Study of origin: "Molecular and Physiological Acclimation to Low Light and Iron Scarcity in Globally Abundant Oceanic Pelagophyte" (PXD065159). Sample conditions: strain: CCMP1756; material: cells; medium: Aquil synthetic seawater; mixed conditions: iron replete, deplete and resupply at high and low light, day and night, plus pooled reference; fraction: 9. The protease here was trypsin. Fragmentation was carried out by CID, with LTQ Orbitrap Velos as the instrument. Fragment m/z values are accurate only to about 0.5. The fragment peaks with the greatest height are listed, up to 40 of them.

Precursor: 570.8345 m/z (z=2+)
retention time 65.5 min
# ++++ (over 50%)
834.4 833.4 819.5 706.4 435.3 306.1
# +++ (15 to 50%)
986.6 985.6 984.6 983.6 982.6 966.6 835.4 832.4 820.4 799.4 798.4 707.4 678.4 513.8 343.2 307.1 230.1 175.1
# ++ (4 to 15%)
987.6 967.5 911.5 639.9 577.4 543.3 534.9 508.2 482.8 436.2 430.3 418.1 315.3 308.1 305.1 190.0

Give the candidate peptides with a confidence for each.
{"(+229.16)-LSFELFR": "high"}

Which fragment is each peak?
706.4 (b4+); 435.3 (y3+); 819.5 (b5+); 707.4 (b4+ isotope); 798.4 (y6+); 966.6 (b6+); 678.4 (a4+); 343.2 (b1+); 820.4 (b5+ isotope); 175.1 (y1+); 799.4 (y6+ isotope); 305.1 (y2-NH3+); 967.5 (b6+ isotope); 436.2 (y3+ isotope); 430.3 (b2+); 577.4 (b3+); 315.3 (a1+)

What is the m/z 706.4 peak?
The peak at m/z 706.4 is b4+: the first 4 residues (LSFE), charge 1+.

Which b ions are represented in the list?
b1, b2, b3, b4, b5 and b6.

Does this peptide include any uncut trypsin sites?
Missed cleavages: none.

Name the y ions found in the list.
y1, y3 and y6.